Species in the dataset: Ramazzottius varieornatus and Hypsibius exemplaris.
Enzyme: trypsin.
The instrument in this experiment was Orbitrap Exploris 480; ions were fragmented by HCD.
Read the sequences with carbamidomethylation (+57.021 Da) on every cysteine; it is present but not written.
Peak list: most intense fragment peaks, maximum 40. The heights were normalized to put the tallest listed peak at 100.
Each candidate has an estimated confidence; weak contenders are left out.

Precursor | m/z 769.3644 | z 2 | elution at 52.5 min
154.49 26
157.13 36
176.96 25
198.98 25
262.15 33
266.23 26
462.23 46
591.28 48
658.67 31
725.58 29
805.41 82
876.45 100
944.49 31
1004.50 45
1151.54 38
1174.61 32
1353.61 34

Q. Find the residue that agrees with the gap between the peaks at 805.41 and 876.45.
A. The spacing comes out at 71.04. That corresponds to alanine (A), residue mass 71.04.

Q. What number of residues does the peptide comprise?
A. 14 residues in total.

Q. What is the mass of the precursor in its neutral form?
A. Multiplying (m/z − 1.00728) by 2 gives a neutral mass of 1536.714 Da.

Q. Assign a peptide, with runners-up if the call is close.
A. ALDSM[+15.9949]QATLEAESR
Estimated confidence: 90%
Next best: SLDSMQATLEAESR 5%
The fragments do not clearly separate these candidates.

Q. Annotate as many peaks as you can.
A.
157.13 → a2
262.15 → y2
462.23 → y4
591.28 → y5
805.41 → y7
876.45 → y8
1004.50 → y9
1151.54 → y10
1353.61 → y12

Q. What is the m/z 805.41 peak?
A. m/z 805.41 corresponds to y7, i.e. the last 7 residues (TLEAESR), charge 1+.

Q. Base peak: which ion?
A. The m/z 876.45 peak is y8, meaning the last 8 residues (ATLEAESR), charge 1+.